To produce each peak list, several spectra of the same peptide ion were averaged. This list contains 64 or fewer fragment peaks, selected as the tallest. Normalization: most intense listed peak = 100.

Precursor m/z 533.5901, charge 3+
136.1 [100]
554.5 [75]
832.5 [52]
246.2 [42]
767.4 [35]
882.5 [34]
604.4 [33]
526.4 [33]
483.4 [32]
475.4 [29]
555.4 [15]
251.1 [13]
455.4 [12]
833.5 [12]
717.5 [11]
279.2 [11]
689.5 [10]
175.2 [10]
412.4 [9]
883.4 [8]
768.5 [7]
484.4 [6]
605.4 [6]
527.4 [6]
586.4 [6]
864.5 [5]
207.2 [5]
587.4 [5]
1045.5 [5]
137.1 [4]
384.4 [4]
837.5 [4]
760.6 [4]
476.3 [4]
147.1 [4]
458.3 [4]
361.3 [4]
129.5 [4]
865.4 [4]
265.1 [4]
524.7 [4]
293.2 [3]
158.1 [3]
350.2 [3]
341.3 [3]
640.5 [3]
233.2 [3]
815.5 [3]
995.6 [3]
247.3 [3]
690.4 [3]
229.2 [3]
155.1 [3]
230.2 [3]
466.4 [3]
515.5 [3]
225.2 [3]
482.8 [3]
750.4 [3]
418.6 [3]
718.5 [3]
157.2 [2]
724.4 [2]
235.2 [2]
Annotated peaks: imm Y 136.1 | y1-H2O 157.2 | y1-NH3 158.1 | y1 175.2 | y2 246.2 | b3 341.3 | y3 361.3 | b4 412.4 | a5 455.4 | y4-NH3 458.3 | b5-NH3 466.4 | y4 475.4 | y4 M+1 476.3 | b5 483.4 | b5 M+1 484.4 | a6 526.4 | b6 554.5 | b6 M+1 555.4 | y5-H2O 586.4 | y5 604.4 | y5 M+1 605.4 | a7 689.5 | b7 717.5 | b7 M+1 718.5 | y6-NH3 750.4 | y6 767.4 | y6 M+1 768.5 | b8-NH3 815.5 | b8 832.5 | b8 M+1 833.5 | y7-H2O 864.5 | y7 882.5 | y7 M+1 883.4 | b9 995.6 | y8 1045.5
Interpretation: RIAAAAYDYENDAR (prob. 0.99)
Chemical formula: C68H103N21O24
Matched intensity: 84%
Backbone bonds with an ion: 11 of 13
Order not shown by the fragments: R1-A3

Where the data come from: The sample material stems from Zea mays. Fragmentation mode: HCD. Fragment m/z values are accurate only to about 0.5.